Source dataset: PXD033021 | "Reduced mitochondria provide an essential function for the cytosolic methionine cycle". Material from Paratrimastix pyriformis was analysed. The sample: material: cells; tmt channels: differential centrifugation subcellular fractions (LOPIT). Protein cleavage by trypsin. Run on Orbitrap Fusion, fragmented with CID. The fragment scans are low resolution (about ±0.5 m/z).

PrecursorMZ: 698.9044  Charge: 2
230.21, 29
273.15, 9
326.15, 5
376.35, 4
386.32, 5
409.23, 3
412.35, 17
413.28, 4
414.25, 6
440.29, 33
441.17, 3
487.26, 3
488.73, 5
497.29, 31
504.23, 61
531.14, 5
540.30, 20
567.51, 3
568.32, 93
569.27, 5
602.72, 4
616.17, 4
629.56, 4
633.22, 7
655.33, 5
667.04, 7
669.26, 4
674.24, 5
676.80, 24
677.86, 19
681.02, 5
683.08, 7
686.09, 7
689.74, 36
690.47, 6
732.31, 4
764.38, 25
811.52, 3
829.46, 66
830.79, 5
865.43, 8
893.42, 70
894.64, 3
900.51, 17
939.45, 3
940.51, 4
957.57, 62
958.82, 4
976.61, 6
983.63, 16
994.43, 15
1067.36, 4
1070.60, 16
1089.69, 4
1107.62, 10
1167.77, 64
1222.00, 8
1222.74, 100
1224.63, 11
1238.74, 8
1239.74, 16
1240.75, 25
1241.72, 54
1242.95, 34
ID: [TMT6plex]-PLGAPVETLDR, probability 99%
Modified residues: a TMT 6/10/11-plex tag on the N-terminus
Precursor error: +1.3 ppm
From protein: Pre-rRNA-processing protein TSR1 (PAPYR_7241, A0ABQ8UDH2)
Residues: 43-53
Protein's organism: Paratrimastix pyriformis
Peaks accounted for:
ion	m/z
y2-NH3+	273.15
y3-NH3+	386.32
a2+	412.35
b2+	440.29
b2+ iso1	441.17
y4-NH3+	487.26
b3+	497.29
y4+	504.23
a4+	540.30
b4+	568.32
b4+ iso1	569.27
y5-NH3+	616.17
y5+	633.22
precursor-H2O++	689.74
y6+	732.31
b6+	764.38
y7-H2O+	811.52
y7+	829.46
b7+	893.42
y8+	900.51
y9-H2O+	939.45
y9-NH3+	940.51
y9+	957.57
b8-H2O+	976.61
b8+	994.43
y10+	1070.60
b9-H2O+	1089.69
b9+	1107.62
b10+	1222.74